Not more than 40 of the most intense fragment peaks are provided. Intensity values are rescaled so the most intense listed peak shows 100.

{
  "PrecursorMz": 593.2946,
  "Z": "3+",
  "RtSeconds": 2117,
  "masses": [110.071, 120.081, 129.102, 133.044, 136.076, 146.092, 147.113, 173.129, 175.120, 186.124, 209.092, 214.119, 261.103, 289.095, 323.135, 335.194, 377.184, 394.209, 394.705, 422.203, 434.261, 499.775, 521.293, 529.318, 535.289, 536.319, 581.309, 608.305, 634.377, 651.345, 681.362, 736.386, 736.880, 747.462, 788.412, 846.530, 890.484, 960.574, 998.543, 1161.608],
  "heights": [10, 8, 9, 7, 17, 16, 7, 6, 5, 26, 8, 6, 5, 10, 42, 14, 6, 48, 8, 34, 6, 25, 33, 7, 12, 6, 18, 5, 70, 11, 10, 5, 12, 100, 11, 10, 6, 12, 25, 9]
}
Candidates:
1. (cam)-AC(cam)QSIYPLHDVYVR: probable
Mods: carbamidomethylation on the N-terminus and carbamidomethylation on C2; Formula: C79H120N22O23S; Cleavages seen: 8 of 13; Protein: Small ribosomal subunit protein eS1 (RPS3A, A0A2U9BN67); Position in protein: 200-213; Species: Scophthalmus maximus
Annotation: 110.071 [imm. H], 133.044 [imm. C(cam)], 136.076 [imm. Y], 175.120 [y1], 261.103 [a2], 289.095 [b2], 394.705 [y6^2+], 499.775 [y8^2+], 536.319 [y4], 581.309 [y9^2+], 651.345 [y5], 681.362 [y11^2+], 736.386 [y12-18^2+], 736.880 [y12-17^2+], 788.412 [y6], 998.543 [y8], 1161.608 [y9]

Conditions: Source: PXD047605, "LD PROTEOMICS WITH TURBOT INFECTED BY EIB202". The sample was prepared from Scophthalmus maximus. Conditions of this sample: material: liver lipid droplets; time: 48 hours post-injection; treatment: PBS injection (control). Proteins were subjected to digestion with trypsin. Fragmentation by HCD; spectra measured on Q Exactive HF.